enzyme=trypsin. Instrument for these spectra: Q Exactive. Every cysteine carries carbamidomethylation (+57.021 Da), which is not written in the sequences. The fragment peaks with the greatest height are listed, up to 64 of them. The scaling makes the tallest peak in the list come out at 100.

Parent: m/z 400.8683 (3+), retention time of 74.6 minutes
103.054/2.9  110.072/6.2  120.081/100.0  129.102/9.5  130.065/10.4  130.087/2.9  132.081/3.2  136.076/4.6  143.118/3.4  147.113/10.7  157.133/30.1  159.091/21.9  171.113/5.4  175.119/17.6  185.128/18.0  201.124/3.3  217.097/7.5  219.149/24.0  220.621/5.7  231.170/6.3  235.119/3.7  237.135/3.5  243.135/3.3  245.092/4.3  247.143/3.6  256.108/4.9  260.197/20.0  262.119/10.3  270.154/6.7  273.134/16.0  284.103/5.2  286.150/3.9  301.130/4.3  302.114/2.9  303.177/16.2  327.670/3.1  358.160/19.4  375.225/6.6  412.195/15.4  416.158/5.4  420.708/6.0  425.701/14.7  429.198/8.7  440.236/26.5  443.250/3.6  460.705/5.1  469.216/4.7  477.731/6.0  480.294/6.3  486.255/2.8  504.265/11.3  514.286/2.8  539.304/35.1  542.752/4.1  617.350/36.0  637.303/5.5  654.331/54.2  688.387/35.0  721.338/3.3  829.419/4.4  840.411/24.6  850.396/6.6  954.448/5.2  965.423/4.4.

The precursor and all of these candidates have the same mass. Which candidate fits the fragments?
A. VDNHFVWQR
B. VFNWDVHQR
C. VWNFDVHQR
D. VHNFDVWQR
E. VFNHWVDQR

B, which is VFNWDVHQR. Count the b and y ions that match: 2 for A, 13 for B, 9 for C, 3 for D and 7 for E.

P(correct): 99%
Ion assignments:
| m/z | ion |
|---|---|
| 120.08 | immonium F |
| 654.33 | y5 |
| 539.30 | y4 |
| 440.24 | y3 |
| 840.41 | y6 |
| 219.15 | a2 |
| 159.09 | immonium W |
| 175.12 | y1 |
| 303.18 | y2 |
| 273.13 | int NW-CO |
| 412.20 | y6-NH3++ |
| 262.12 | int FN |
| 270.15 | y4++ |
| 110.07 | immonium H |
| 477.73 | y7++ |
| 420.71 | y6++ |
| 220.62 | y3++ |
| 637.30 | y5-NH3 |
| 416.16 | int NWD |
| 954.45 | y7 |
| 469.22 | y7-NH3++ |
| 301.13 | int NW |
| 542.75 | y8-NH3++ |
| 286.15 | y2-NH3 |
| 247.14 | b2 |
| 237.14 | int VH |
| 327.67 | y5++ |
| 302.11 | int WD |